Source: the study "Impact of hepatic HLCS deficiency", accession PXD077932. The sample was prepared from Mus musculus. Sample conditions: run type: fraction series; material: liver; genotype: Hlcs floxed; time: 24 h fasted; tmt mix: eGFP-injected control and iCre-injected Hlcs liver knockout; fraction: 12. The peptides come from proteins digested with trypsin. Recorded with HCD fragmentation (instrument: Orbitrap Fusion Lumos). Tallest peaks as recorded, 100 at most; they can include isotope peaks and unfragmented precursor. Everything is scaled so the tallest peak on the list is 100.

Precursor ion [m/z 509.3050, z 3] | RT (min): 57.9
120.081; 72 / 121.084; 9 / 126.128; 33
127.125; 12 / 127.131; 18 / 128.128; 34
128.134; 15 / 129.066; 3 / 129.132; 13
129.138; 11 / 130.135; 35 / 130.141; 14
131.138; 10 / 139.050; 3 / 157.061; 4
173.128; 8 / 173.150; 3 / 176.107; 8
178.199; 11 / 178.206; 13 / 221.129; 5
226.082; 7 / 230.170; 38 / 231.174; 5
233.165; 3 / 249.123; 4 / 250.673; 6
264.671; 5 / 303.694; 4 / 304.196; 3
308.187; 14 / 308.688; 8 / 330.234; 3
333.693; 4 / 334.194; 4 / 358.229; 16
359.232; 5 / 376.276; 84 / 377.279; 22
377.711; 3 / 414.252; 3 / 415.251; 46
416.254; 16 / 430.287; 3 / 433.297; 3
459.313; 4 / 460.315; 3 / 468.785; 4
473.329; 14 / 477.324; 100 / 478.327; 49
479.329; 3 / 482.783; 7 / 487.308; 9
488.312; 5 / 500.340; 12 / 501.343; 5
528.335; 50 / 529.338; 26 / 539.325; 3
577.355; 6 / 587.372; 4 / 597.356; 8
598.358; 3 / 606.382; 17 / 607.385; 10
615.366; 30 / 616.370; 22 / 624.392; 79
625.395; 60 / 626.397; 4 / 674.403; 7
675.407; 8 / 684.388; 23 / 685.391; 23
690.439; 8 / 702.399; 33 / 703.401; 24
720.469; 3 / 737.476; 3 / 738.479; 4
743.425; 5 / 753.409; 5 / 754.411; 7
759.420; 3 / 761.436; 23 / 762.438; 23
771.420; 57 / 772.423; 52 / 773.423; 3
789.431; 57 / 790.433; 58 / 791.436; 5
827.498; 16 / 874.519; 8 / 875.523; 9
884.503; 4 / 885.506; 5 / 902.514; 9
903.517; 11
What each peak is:
imm(F)	120.081
imm(F) M+1	121.084
reporter	126.128
reporter	127.125
reporter	127.131
reporter	128.128
reporter	128.134
reporter	129.132
reporter	129.138
reporter	130.135
reporter	130.141
reporter	131.138
internal-FT-28	221.129
tag ion	230.170
tag ion M+1	231.174
internal-FT	249.123
y3-18(2+)	303.694
y3-18(2+) M+1	304.196
a1	330.234
b1	358.229
b1 M+1	359.232
y1	376.276
y1 M+1	377.279
b2	415.251
b2 M+1	416.254
y2-18	459.313
y2	477.324
y2 M+1	478.327
y2 M+2	479.329
a3	500.340
a3 M+1	501.343
b3	528.335
b3 M+1	529.338
a4	587.372
b4-18	597.356
b4-18 M+1	598.358
y3-18	606.382
y3-18 M+1	607.385
b4	615.366
b4 M+1	616.370
y3	624.392
y3 M+1	625.395
y3 M+2	626.397
a5	674.403
b5-18	684.388
b5	702.399
b5 M+1	703.401
y4	737.476
a6	761.436
b6-18	771.420
b6-18 M+1	772.423
b6-18 M+2	773.423
b6	789.431
b6 M+1	790.433
b6 M+2	791.436
a7	874.519
a7 M+1	875.523
b7-18	884.503
b7	902.514
Peptide matches:
* [TMT6plex]-QGLSSSIFTK[TMT6plex] [0.99]
Modified residues: a TMT 6/10/11-plex tag on the N-terminus and a TMT 6/10/11-plex tag on K10
Monoisotopic mass: 1524.8917 Da
Intensity explained: 83%
Bond coverage: 9 of 9
Protein match: Alpha-aminoadipic semialdehyde dehydrogenase (Aldh7a1, Q9DBF1)
Protein positions: 453-462
Species: Mus musculus
Measured neutral mass: 1524.893 Da
Order taken from the database: none